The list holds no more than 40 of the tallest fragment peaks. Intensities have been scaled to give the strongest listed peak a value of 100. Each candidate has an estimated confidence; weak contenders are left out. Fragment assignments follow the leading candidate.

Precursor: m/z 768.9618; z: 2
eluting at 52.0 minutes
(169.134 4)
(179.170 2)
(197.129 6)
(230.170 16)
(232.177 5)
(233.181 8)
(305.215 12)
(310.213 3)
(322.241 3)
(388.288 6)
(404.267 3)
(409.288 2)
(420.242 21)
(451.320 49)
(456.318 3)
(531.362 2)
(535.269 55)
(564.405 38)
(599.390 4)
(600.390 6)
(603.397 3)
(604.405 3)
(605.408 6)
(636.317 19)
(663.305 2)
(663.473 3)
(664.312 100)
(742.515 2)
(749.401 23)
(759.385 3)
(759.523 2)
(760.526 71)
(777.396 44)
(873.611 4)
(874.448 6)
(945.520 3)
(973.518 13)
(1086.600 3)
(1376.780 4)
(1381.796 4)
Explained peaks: 451.320 -> y1 +K[TMTpro], 564.405 -> y2 +L, 663.473 -> y3 +V, 760.526 -> y4 +P, 873.611 -> y5 +I, 420.242 -> b1 +[TMTpro]-D, 535.269 -> b2 +D, 664.312 -> b3 +E, 777.396 -> b4 +I, 874.448 -> b5 +P, 973.518 -> b6 +V, 1086.600 -> b7 +L, 742.515 -> y4-H2O, 759.385 -> b4-H2O, 636.317 -> a3, 749.401 -> a4, 945.520 -> a6, 169.134 -> int(PV-CO), 197.129 -> int(PV), 310.213 -> int(IPV), 305.215 -> whole tag
Top candidate: [TMTpro]-DDEIPVLK[TMTpro]
Assignment confidence: confident, 99%
Mods: a TMTpro tag on the N-terminus and a TMTpro tag on K8 | Monoisotopic mass: 1535.9056 Da | Precursor mass error: +2.2 ppm | Backbone bonds with an ion: 7 of 7 | Neutral mass: 1535.909 Da | Order not fixed by the main ion series: none

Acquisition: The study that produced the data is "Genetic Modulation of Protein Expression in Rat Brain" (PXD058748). Organism of origin: Rattus norvegicus. Sample conditions: material: whole brain. The digestion used trypsin. Fragment spectra were generated by HCD and measured on Orbitrap Fusion.